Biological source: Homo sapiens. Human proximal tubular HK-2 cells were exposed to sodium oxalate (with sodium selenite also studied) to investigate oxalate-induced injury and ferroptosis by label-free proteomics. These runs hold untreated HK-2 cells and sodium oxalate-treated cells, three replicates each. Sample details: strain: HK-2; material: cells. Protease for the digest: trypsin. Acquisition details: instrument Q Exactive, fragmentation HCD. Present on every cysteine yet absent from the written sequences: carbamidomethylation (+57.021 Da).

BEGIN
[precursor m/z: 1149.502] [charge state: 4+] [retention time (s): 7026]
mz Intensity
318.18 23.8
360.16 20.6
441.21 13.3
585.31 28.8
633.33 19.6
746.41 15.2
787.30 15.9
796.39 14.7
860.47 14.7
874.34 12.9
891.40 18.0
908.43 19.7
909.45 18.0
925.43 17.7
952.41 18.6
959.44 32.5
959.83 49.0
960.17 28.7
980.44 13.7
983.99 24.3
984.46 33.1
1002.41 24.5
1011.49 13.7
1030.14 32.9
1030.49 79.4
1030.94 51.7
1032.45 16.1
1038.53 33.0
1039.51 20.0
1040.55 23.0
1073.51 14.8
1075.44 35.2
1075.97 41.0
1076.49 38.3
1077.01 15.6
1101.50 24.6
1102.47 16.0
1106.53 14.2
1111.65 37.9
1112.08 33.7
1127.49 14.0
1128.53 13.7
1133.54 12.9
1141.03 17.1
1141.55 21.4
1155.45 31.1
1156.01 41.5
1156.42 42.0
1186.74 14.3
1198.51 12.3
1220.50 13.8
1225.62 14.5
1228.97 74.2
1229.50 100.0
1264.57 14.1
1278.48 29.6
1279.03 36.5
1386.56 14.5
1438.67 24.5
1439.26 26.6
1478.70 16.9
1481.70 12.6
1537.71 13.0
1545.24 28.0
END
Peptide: FVAISDLYEPIDDGCESQVFCSCSYDATTHFETTCNDIK (strong)
Monoisotopic mass: 4593.9233 Da
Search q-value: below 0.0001
From protein: Rab GDP dissociation inhibitor alpha (GDI1, P31150)
Protein positions: 380-418
Protein's organism: Homo sapiens
Precursor neutral mass: 4593.979 Da
Order not shown by the fragments: F1-A3, I4-D6, P10-D13, G14-V19, S22-D26, A27-T29, E32-K39
Annotation: 980.44 = y8, 1127.49 = y9, 1264.57 = y10, 1537.71 = y13, 1075.44 = y18²⁺, 1155.45 = y19²⁺, 1228.97 = y20²⁺, 1229.50 = y31³⁺, 318.18 = b3, 633.33 = b6, 746.41 = b7, 909.45 = b8, 1038.53 = b9, 1478.70 = b13, 1220.50 = y20-NH3²⁺